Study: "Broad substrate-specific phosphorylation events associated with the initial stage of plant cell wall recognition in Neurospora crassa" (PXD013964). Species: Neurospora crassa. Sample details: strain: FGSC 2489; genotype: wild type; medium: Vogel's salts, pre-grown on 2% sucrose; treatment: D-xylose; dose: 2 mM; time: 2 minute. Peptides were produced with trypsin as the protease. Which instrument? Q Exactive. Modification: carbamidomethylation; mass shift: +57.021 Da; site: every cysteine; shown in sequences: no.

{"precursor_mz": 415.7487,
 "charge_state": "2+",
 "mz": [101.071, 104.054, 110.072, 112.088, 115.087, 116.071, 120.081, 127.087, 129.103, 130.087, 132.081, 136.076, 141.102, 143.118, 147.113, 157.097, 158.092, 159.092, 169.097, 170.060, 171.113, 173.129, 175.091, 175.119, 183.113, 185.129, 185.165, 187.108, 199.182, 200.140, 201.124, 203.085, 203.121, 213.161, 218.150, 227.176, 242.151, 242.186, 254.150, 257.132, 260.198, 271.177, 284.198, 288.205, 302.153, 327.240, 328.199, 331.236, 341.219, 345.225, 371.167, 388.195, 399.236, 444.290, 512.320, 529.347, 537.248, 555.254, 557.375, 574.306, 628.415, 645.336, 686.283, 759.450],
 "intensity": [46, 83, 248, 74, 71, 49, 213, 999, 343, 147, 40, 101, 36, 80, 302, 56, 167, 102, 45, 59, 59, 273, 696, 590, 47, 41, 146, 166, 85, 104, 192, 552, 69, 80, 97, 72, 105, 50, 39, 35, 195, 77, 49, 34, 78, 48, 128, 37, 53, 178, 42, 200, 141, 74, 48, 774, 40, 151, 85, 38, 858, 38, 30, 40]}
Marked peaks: M immonium 104.054 | R-NH3 immonium 112.088 | internal GI-CO 143.118 | y1-NH3 158.092 | internal GI 171.113 | a2 175.091 | y1 175.119 | internal LA 185.129 | internal VL-CO 185.165 | b2 203.085 | internal VL 213.161 | internal LAG 242.151 | y2-NH3 271.177 | internal VLA 284.198 | y2 288.205 | b3 302.153 | y3-NH3 328.199 | internal VLAG 341.219 | y3 345.225 | y4-NH3 399.236 | y5-NH3 512.320 | y5 529.347 | y6 628.415 | y7 759.450
Matches: {"AMVLAGIR": 0.99}
Modifications: none; Formula: C36H67N11O9S; Error: -1.9 ppm; Backbone bonds with an ion: 6 of 7; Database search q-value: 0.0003; Protein match: Elongator complex protein 1 (NCU01486, V5INF5); Protein positions: 709-716; Species: Neurospora crassa; Measured neutral mass: 829.483 Da; Order taken from the database: L4-A5